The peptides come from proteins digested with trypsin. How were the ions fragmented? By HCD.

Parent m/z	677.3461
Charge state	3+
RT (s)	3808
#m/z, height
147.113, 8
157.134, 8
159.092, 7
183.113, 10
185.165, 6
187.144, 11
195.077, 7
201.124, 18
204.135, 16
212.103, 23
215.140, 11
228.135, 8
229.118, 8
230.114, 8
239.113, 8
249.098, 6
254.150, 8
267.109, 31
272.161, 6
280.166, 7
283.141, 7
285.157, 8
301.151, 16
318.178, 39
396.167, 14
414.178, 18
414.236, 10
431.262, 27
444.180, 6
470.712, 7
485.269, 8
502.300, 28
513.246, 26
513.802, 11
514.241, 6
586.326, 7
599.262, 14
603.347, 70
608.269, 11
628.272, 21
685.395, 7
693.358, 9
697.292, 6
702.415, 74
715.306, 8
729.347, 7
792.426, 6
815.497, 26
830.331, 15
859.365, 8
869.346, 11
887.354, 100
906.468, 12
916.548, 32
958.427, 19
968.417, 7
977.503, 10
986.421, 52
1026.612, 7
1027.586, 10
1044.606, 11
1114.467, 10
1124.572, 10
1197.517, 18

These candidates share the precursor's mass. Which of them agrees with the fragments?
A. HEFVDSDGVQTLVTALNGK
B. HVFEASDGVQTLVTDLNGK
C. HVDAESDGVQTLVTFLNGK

A, HEFVDSDGVQTLVTALNGK.

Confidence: very high
Interpreted peaks: y_1+ 147.11, VT-H2O internal 183.11, TL-CO internal 187.14, VT internal 201.12, y_2+ 204.14, QT-H2O internal 212.10, TL internal 215.14, VQ internal 228.14, QT internal 230.11, a_2+ 239.11, b_2-H2O+ 249.10, VTA-H2O internal 254.15, b_2+ 267.11, VTA internal 272.16, GVQ internal 285.16, y_3-NH3+ 301.15, y_3+ 318.18, b_3-H2O+ 396.17, b_3+ 414.18, y_4-NH3+ 414.24, y_4+ 431.26, b_8++ 444.18, y_5-NH3+ 485.27, y_5+ 502.30, b_4+ 513.25, y_10-H2O++ 513.80, y_6-NH3+ 586.33, b_11-H2O++ 599.26, y_6+ 603.35, b_11++ 608.27, b_5+ 628.27, y_7-NH3+ 685.40, b_6-H2O+ 697.29, y_7+ 702.42, b_6+ 715.31, y_8+ 815.50, b_7+ 830.33, a_8+ 859.37, b_8-H2O+ 869.35, b_8+ 887.35, y_9+ 916.55, a_9+ 958.43, b_9-H2O+ 968.42, b_9+ 986.42, y_10-NH3+ 1027.59, y_10+ 1044.61, b_11-H2O+ 1197.52